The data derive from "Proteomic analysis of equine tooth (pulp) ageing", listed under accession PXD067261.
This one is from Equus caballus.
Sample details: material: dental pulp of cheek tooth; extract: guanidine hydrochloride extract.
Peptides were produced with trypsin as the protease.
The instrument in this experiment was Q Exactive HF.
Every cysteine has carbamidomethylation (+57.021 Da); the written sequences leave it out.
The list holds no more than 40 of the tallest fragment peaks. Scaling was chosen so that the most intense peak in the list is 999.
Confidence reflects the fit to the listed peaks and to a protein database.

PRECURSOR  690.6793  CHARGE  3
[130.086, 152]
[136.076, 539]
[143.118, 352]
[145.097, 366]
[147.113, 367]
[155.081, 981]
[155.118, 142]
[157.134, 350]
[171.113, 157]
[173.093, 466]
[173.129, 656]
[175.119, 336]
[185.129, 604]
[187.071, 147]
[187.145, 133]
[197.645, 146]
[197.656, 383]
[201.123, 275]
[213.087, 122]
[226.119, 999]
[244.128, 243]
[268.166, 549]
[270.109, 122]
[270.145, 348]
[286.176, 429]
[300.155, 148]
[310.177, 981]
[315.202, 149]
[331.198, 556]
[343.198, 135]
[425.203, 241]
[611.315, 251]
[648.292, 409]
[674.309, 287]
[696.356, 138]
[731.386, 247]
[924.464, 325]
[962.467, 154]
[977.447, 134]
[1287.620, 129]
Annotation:
147.113  y1
310.177  y2
425.203  y3
696.356  y6
924.464  y8
173.093  b2
244.128  b3
343.198  b4
962.467  b18^2
130.086  y1-NH3
155.081  b2-H2O
226.119  b3-H2O
145.097  a2
315.202  a4
143.118  internal AV-CO
157.134  internal LA-CO
171.113  internal AV
173.129  internal IS-CO
185.129  internal LA
187.071  internal AD
201.123  internal IS
213.087  internal PD
270.109  internal PDG
300.155  internal LAD
136.076  Imm-Y
Interpretation: ATAVMPDGQFKDISLADYK
P(correct): 90%
Mass error: +1.0 ppm
Bond coverage: 8 of 18
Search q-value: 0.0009
Source protein: Peroxiredoxin-1 (PRDX1, F6S6J4)